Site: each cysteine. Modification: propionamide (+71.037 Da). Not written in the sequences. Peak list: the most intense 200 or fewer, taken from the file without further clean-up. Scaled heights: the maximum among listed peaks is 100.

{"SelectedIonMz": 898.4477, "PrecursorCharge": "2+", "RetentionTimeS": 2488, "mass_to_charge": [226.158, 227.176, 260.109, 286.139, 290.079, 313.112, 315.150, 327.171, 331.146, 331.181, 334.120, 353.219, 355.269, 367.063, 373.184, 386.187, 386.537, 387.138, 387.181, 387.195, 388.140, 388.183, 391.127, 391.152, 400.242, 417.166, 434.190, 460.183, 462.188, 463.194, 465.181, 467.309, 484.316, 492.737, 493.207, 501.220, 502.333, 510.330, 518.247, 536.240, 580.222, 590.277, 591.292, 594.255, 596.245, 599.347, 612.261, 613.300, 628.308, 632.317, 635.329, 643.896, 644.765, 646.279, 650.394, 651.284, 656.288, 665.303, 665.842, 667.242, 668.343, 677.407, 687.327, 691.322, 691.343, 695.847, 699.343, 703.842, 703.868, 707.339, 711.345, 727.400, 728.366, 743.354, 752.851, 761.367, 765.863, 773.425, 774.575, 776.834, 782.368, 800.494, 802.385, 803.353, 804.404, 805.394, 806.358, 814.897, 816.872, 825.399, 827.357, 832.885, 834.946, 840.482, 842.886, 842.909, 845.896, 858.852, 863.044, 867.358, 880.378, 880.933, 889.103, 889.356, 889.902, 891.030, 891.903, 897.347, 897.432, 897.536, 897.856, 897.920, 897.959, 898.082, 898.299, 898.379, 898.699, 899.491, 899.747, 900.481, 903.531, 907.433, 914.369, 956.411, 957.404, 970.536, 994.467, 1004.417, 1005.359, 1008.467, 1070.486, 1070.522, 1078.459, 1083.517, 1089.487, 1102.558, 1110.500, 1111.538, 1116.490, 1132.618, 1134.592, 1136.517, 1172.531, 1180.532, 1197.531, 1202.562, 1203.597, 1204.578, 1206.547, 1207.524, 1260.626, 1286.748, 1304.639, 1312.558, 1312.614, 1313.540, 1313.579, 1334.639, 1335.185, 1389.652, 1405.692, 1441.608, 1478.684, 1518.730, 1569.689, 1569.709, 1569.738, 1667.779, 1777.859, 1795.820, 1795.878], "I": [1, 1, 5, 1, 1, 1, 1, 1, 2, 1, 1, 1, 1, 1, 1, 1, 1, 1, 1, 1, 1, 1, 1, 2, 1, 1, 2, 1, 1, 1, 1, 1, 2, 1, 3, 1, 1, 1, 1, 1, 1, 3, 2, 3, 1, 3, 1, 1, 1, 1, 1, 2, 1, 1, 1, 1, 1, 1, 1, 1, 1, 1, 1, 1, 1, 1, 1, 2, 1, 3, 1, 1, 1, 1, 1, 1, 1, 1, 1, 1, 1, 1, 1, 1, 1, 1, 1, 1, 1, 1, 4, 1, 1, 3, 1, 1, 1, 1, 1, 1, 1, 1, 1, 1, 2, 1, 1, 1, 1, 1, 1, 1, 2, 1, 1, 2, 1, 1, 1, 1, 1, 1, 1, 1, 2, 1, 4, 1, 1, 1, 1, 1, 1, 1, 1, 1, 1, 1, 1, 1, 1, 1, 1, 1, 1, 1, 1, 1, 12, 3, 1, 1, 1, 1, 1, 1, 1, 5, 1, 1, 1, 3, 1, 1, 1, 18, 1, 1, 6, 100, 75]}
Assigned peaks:
* 536.240 = y4
* 827.357 = y6
* 956.411 = y7
* 1197.531 = y9
* 1312.558 = y10
* 1441.608 = y11
* 1569.709 = y12
* 227.176 = b2
* 355.269 = b3
* 484.316 = b4
* 599.347 = b5
* 727.400 = b6
* 840.482 = b7
* 1260.626 = b10
* 1518.730 = b12
* 825.399 = b13^2
* 646.279 = y5-H2O
* 1180.532 = y9-NH3
* 590.277 = y9-H2O^2
* 776.834 = y12-NH3^2
* 832.885 = y13-H2O^2
* 816.872 = b13-NH3^2
* 1795.878 = parent
Best match: LIKEDQLEYQEEMK (high, 90%)
Modified residues: none; Mass error: +5.5 ppm; Matched intensity: 33%; Protein match: Dedicator of cytokinesis protein 9 (DOCK9, Q9BZ29); Location: 2037-2050; Species: Homo sapiens; Order taken from the database: Y9-Q10

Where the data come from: Taxonomy: Homo sapiens. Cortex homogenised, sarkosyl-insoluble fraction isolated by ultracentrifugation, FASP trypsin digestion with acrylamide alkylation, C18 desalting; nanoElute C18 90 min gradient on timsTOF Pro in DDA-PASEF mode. The sample was digested using trypsin. Mass spectrometer: timsTOF Pro.